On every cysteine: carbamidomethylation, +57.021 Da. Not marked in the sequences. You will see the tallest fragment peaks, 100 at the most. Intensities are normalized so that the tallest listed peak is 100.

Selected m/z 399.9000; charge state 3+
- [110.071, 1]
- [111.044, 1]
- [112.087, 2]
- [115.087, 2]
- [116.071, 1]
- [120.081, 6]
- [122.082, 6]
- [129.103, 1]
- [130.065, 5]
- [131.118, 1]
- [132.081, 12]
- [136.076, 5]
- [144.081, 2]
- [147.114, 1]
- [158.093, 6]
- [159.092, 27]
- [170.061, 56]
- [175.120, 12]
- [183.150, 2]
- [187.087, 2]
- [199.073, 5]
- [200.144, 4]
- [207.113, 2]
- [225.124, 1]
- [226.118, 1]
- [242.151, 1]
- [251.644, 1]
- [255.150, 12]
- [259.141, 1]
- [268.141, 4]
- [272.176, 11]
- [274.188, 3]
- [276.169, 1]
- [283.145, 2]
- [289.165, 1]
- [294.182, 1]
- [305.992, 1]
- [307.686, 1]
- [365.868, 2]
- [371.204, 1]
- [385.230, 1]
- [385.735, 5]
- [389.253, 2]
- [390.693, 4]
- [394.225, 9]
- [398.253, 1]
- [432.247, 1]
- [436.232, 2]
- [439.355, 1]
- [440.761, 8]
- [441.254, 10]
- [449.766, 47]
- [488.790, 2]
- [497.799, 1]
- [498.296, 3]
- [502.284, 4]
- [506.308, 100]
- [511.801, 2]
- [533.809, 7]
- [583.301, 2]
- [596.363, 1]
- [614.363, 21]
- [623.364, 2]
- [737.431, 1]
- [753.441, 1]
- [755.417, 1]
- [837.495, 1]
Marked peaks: y1 = 175.120, y2 = 276.169, y3 = 389.253, y5 = 614.363, y5 2+ = 307.686, y6 2+ = 385.735, y7 2+ = 449.766, y8 2+ = 506.308, y1-NH3 = 158.093, y2-NH3 = 259.141, y6-NH3 = 753.441, y7-H2O 2+ = 440.761, y7-NH3 2+ = 441.254, y8-NH3 2+ = 497.799, a2 = 272.176, parent-NH3 3+ = 394.225, internal PQ = 226.118, internal LQ = 242.151, internal LQR = 398.253, R-NH3 immonium = 112.087, W immonium = 159.092
First choice: WLQRPQLTR, good
Cleavages seen: 7 of 8
Neutral mass: 1196.678 Da
Order not fixed by the main ion series: P5-Q6

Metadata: Sample source (organism): Homo sapiens. Fragmentation mode: HCD.